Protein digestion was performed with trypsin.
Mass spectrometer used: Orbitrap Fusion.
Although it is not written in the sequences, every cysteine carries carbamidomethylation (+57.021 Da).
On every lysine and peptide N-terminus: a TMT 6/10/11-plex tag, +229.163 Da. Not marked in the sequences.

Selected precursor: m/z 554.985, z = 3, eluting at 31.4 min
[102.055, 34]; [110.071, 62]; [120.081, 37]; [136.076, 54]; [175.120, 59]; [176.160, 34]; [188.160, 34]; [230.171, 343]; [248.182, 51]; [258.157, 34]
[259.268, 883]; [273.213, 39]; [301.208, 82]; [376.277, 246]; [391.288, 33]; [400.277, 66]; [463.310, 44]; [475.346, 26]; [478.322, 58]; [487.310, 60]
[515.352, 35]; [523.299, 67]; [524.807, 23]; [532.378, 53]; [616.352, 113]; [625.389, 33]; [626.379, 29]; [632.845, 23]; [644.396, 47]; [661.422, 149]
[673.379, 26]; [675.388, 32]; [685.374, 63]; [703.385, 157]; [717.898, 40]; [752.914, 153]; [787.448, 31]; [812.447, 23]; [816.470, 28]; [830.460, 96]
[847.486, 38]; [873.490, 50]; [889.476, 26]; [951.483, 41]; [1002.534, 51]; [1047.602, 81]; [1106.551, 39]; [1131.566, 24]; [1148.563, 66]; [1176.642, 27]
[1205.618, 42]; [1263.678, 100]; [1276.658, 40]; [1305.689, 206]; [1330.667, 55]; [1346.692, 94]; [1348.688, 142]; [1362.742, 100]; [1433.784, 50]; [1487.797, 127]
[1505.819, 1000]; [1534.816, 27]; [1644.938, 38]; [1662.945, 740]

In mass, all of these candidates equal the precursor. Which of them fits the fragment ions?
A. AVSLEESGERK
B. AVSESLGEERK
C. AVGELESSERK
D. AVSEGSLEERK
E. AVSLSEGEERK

Option B: AVSESLGEERK. For the b and y ions, the match counts are 11 for A, 17 for B, 9 for C, 15 for D and 14 for E.

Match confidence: near certain, 99%
Ions assigned: [(102.06, "imm(E)"), (230.17, "tag ion"), (273.21, "a_1"), (301.21, "b_1"), (376.28, "y_1"), (400.28, "b_2"), (487.31, "b_3"), (515.35, "y_2-17"), (532.38, "y_2"), (616.35, "b_4"), (644.40, "y_3-17"), (661.42, "y_3"), (675.39, "a_5"), (685.37, "b_5-18"), (703.39, "b_5"), (816.47, "b_6"), (830.46, "y_5-17"), (847.49, "y_5"), (873.49, "b_7"), (1002.53, "b_8"), (1047.60, "y_7"), (1131.57, "b_9"), (1176.64, "y_8"), (1263.68, "y_9"), (1362.74, "y_10"), (1662.95, "precursor")]